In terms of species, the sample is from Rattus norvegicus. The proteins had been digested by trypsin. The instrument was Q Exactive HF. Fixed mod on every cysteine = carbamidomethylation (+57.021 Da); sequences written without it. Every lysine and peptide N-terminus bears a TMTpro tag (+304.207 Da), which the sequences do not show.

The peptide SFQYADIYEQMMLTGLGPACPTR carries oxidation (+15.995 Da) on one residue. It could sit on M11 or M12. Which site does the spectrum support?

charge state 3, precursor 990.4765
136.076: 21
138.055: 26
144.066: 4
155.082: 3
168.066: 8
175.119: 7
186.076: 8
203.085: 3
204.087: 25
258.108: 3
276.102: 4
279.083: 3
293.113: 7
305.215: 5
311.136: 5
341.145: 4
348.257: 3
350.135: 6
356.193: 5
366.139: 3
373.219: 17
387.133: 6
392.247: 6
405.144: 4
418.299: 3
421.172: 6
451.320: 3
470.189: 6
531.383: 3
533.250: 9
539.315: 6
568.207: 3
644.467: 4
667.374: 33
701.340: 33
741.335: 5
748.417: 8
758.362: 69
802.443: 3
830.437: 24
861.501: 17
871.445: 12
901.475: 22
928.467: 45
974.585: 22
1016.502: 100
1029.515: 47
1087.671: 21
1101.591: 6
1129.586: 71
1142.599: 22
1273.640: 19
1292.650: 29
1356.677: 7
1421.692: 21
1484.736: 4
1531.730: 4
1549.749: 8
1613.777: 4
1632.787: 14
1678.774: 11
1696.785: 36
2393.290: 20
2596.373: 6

The assignment to M11 agrees with y12 at 1273.640 and b11 at 1696.785, while the assignment to M12 does not. SFQYADIYEQM[+15.9949]MLTGLGPACPTR, modified at M11.

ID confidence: firm
Peak annotations: 136.076 [immonium Y]; 155.082 [internal GP]; 175.119 [y1]; 258.108 [internal EQ]; 276.102 [internal QM[+15.9949]]; 279.083 [internal M[+15.9949]M]; 293.113 [internal YE]; 305.215 [cleaved tag]; 350.135 [internal YAD]; 356.193 [y3-NH3]; 373.219 [y3]; 387.133 [internal EQM[+15.9949]-H2O]; 392.247 [b1]; 405.144 [internal EQM[+15.9949]]; 421.172 [internal YEQ]; 533.250 [y4]; 539.315 [b2]; 568.207 [internal YEQM[+15.9949]]; 667.374 [b3]; 701.340 [y6]; 741.335 [y7-NH3]; 758.362 [y7]; 802.443 [a4]; 830.437 [b4]; 871.445 [y8]; 901.475 [b5]; 928.467 [y9]; 1016.502 [b6]; 1029.515 [y10]; 1101.591 [a7]; 1129.586 [b7]; 1142.599 [y11]; 1273.640 [y12]; 1292.650 [b8]; 1356.677 [y13-CH4SO]; 1421.692 [b9]; 1484.736 [y14-CH4SO]; 1531.730 [b10-H2O]; 1549.749 [b10]; 1613.777 [y15-CH4SO]; 1632.787 [b11-CH4SO]; 1678.774 [b11-H2O]; 1696.785 [b11]